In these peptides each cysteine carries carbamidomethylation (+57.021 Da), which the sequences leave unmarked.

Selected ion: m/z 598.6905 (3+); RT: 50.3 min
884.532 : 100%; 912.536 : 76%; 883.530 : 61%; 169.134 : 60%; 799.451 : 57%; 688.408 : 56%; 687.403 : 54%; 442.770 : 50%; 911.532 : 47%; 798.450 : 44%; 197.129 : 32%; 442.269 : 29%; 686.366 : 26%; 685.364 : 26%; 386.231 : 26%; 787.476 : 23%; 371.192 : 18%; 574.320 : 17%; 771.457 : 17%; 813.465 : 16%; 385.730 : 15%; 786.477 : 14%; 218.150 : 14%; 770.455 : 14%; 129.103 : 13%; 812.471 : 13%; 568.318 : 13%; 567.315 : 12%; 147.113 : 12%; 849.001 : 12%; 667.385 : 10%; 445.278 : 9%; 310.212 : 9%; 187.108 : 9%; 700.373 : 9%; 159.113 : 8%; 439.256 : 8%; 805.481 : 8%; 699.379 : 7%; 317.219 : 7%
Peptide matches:
  VSNIRDLLPVLEQVAK: very high
Modified residues: none | Cleavages seen: 11 of 15 | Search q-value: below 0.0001
Fragment annotation: y1-H2O = 129.103, y1 = 147.113, y3++ = 159.113, b2 = 187.108, y2 = 218.150, int LPV = 310.212, y3 = 317.219, int LEQ = 371.192, int DLLP = 439.256, y8++ = 442.269, y4 = 445.278, int PVLEQ = 567.315, y5 = 574.320, b6 = 685.364, y6 = 687.403, a7 = 770.455, y7 = 786.477, b7 = 798.450, y8 = 883.530, b8 = 911.532

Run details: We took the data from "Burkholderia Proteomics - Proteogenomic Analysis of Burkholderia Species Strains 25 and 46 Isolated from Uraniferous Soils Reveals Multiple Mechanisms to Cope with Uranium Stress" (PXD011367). Sample origin: Burkholderia sp. H5.7(2011). The sample: strain: SRS-46; genome: SAMN08567954; material: cells; treatment: untreated (no uranium); dose: 0 µM uranium; time: 1 day; medium: 4 M medium with 0.04% yeast extract. Proteins were cut into peptides with trypsin. The data come from Q Exactive.